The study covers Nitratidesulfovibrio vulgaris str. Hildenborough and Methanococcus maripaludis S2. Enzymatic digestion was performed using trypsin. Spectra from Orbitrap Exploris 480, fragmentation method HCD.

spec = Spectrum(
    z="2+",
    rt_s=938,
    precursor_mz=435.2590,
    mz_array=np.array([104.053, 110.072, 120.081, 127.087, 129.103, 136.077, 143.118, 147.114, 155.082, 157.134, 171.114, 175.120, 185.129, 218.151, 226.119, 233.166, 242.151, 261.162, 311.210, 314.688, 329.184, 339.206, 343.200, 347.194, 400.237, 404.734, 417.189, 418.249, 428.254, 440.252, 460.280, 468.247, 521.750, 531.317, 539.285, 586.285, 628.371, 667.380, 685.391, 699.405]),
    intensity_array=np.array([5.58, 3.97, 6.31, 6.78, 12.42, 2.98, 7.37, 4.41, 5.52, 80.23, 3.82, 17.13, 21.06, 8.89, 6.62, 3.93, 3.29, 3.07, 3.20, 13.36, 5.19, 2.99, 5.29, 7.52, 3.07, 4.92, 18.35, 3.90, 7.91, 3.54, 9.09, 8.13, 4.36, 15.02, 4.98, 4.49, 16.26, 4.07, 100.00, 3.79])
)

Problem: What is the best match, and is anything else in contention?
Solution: AIGPALEAK
Est. probability: 99%

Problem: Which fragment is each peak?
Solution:
m/z 685.391: y7
m/z 157.134: a2
m/z 185.129: b2
m/z 628.371: y6
m/z 531.317: y5
m/z 314.688: y6²⁺
m/z 129.103: y1-H2O
m/z 460.280: y4
m/z 218.151: y2
m/z 347.194: y3
m/z 143.118: internal-IG-CO
m/z 127.087: internal-GP-CO
m/z 226.119: internal-GPA
m/z 155.082: internal-GP
m/z 343.200: y7²⁺
m/z 329.184: y3-H2O
m/z 147.114: y1
m/z 667.380: y7-H2O
m/z 171.114: internal-IG
m/z 242.151: b3
m/z 311.210: a4
m/z 339.206: b4

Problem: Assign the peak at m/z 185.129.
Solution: That's b2 at m/z 185.129, in other words the first 2 residues (AI), charge 1+.

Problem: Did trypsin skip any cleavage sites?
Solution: None present.